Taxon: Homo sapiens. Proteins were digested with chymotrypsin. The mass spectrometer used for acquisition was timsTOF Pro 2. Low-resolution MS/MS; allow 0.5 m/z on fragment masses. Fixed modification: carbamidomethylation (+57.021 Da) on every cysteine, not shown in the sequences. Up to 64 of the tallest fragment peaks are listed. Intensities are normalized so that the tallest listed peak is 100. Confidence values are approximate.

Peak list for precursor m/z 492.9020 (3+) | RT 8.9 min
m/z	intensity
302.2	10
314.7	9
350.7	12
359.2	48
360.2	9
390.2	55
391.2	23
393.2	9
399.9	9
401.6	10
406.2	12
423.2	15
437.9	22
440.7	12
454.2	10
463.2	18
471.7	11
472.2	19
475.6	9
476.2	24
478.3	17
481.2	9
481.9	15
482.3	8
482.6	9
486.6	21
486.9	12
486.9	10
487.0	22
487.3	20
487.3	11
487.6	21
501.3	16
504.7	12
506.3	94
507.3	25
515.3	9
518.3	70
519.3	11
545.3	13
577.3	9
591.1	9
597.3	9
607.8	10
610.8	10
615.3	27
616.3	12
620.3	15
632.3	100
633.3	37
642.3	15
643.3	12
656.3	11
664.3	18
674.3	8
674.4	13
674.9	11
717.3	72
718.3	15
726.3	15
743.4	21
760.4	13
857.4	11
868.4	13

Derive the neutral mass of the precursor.
Take the m/z, subtract 1.00728, multiply what remains by 3, and you get 1475.684 Da.

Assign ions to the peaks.
390.2 [y3+] | 518.3 [y4+] | 632.3 [y5+] | 760.4 [y6+] | 437.9 [y7++] | 506.3 [b4+] | 302.2 [b5++] | 717.3 [b6+] | 423.2 [b7++] | 501.3 [y4-NH3+] | 615.3 [y5-NH3+] | 359.2 [b3+ or b6++] | 507.3 [b4+ 13C] | 519.3 [y4+ 13C] | 616.3 [y5-NH3+ 13C] | 633.3 [y5+ 13C] | 718.3 [b6+ 13C]

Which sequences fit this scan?
1) DSRFPNQNQTRN, probability 99%

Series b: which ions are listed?
b4, b5, b6 and b7.

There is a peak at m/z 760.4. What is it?
The m/z 760.4 peak is y6+, meaning the last 6 residues (QNQTRN), charge 1+.